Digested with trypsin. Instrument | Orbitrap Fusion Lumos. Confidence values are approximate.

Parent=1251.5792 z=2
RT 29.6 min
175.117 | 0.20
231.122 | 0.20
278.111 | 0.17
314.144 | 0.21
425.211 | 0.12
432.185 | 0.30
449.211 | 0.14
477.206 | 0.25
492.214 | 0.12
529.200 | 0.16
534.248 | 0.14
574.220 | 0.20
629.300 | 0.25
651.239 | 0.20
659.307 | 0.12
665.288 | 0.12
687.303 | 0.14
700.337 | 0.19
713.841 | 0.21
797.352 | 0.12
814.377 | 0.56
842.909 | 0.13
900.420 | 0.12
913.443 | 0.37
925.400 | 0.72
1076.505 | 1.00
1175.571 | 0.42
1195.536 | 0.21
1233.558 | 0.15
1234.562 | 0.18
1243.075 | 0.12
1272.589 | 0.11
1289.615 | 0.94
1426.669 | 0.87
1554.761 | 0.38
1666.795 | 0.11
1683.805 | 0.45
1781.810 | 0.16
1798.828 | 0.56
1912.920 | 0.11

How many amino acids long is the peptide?
22 amino acid residues.

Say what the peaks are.
y1 175.117
internal NY 278.111
b4 314.144
y3 425.211
a5 449.211
b5 477.206
b6-NH3 574.220
y5 629.300
b7-NH3 687.303
y6 700.337
b13²⁺ 713.841
y7-NH3 797.352
y7 814.377
y8 913.443
b10 1076.505
y10 1175.571
b11-H2O 1195.536
precursor-NH3²⁺ 1243.075
y11-NH3 1272.589
y11 1289.615
b13 1426.669
y13 1554.761
y14-NH3 1666.795
y14 1683.805
y15-NH3 1781.810
y15 1798.828

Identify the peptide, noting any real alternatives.
AGANYNIN(+0.98)EKHNVYVNAGFYSR
Confidence: 98%